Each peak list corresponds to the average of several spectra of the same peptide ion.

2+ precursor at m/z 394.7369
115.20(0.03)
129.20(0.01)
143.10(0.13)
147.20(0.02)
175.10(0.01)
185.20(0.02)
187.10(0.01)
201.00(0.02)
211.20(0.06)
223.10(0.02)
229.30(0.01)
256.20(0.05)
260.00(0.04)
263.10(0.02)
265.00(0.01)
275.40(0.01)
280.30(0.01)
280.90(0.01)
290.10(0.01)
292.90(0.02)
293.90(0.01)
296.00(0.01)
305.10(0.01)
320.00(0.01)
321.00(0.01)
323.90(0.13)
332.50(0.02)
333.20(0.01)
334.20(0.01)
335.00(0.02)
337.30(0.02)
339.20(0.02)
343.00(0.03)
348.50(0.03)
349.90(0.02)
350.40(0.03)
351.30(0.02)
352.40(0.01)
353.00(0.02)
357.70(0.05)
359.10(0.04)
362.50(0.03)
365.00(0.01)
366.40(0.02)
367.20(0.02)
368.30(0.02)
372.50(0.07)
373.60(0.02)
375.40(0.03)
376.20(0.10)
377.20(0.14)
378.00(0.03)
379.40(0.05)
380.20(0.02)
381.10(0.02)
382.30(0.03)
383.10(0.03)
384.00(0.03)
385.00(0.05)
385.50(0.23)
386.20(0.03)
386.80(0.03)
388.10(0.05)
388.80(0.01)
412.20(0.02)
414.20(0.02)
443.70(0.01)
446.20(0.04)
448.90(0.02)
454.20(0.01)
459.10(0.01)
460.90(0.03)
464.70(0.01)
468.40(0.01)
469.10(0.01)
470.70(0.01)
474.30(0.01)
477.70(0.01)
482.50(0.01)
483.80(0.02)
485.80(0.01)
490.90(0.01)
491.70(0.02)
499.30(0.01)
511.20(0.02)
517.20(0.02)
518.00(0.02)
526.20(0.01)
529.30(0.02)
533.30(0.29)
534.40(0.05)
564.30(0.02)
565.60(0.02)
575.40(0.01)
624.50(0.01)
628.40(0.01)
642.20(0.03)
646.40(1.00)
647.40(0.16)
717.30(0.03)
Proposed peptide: AALSWLK (0.99)
Formula: C38H61N9O9; Calculated monoisotopic mass: 787.4592 Da; Intensity explained: 50%; Cleavages seen: 3 of 6; Protein match: Defective in cullin neddylation protein 1 (dcn1, Q8WZK4); Residues: 22-28; Species: Schizosaccharomyces pombe; Order not shown by the fragments: W5-K7
Ions assigned:
y3: 446.20
y4: 533.30
y5: 646.40
y5++: 323.90
b2: 143.10
b3: 256.20
b5-H2O: 511.20
parent-H2O++: 385.50
y4 13C: 534.40
y5 13C: 647.40

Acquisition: Source species: Schizosaccharomyces pombe. Fragmentation used: CID. Low-resolution MS/MS; allow 0.5 m/z on fragment masses.